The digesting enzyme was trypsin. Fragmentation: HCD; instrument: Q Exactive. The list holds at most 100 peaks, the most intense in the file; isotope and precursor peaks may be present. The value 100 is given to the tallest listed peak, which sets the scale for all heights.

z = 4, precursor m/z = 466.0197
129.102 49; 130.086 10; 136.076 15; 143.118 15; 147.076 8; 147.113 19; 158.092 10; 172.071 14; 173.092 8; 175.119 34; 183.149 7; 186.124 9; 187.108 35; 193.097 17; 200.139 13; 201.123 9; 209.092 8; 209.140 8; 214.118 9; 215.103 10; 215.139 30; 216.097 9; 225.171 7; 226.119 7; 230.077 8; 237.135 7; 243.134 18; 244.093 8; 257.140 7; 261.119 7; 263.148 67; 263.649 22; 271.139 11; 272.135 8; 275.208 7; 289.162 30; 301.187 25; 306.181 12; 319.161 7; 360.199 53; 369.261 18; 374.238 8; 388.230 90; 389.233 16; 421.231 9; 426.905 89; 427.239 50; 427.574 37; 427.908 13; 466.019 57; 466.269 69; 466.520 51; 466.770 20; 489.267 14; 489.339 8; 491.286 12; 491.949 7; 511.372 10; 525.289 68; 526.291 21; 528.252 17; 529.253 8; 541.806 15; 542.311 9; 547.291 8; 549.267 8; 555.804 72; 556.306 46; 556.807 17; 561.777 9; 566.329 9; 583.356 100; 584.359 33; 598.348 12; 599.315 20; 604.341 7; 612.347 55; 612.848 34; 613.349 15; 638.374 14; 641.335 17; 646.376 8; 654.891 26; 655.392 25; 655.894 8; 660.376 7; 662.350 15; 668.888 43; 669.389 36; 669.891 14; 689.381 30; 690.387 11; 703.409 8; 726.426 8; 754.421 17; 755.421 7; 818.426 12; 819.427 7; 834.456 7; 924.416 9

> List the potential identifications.
RIVVDNRQELLHVNR
Assignment confidence: 0.99

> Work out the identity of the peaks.
y1-NH3 (158.092) | y1 (175.119) | internal VN-CO (186.124) | internal VD-CO (187.108) | internal HV-CO (209.140) | internal VN (214.118) | internal VD (215.103) | internal EL-CO (215.139) | internal DN (230.077) | internal HV (237.135) | internal EL (243.134) | y4++ (263.148) | y4++ iso1 (263.649) | y2-NH3 (272.135) | y2 (289.162) | b3 (369.261) | y3 (388.230) | y3 iso1 (389.233) | y10+++ (426.905) | y10+++ iso1 (427.239) | y10+++ iso2 (427.574) | y10+++ iso3 (427.908) | precursor++++ (466.019) | precursor++++ iso1 (466.269) | precursor++++ iso2 (466.520) | precursor++++ iso3 (466.770) | b8++ (491.286) | b12+++ (491.949) | y4 (525.289) | y4 iso1 (526.291) | internal NRQE (528.252) | internal NRQE iso1 (529.253) | b9-NH3++ (547.291) | b9++ (555.804) | b9++ iso1 (556.306) | b9++ iso2 (556.807) | b5-NH3 (566.329) | b5 (583.356) | b5 iso1 (584.359) | b10++ (612.347) | b10++ iso1 (612.848) | b10++ iso2 (613.349) | y5 (638.374) | b11-NH3++ (660.376) | b11++ (668.888) | b11++ iso1 (669.389) | b11++ iso2 (669.891)

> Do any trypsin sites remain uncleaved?
Yes, 2: after R1 and R7.

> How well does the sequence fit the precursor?
We calculate m/z 466.0183, so the error is +2.9 ppm.

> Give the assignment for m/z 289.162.
The peak at m/z 289.162 is the ion y2, which here means the last 2 residues (NR), charge 1+.